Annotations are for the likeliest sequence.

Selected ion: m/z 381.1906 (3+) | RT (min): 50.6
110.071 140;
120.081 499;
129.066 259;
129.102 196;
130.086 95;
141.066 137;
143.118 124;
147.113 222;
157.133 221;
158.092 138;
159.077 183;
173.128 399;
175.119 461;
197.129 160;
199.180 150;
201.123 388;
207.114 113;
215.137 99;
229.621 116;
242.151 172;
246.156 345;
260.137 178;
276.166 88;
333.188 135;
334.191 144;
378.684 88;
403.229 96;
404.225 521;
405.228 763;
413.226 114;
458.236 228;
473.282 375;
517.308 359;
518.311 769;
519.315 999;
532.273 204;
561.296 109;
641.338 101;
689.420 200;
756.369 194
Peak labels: 175.119 y1 +R; 276.166 y2 +T; 413.226 y3 +H; 207.114 y3^2; 641.338 y5 +DL; 756.369 y6 +D; 378.684 y6^2; 158.092 a2; 110.071 imm(H)
First choice: GQSLDDLHTR
Probability correct: 90%
Chemical formula: C46H76N16O18
Calculated mass: 1140.5523 Da
Mass error: -2.1 ppm
Share of listed intensity explained: 14%
Bond coverage: 5 of 9
From protein: Golgin subfamily A member 3 (Golga3, P55937)
Species: Mus musculus
Measured neutral mass: 1140.550 Da

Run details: Taxon: Mus musculus. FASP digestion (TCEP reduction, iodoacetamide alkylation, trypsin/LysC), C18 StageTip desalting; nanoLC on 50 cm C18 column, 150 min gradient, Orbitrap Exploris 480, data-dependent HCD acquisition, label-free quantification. The digest was prepared with trypsin. Fragment spectra were generated by HCD and measured on Orbitrap Exploris 480.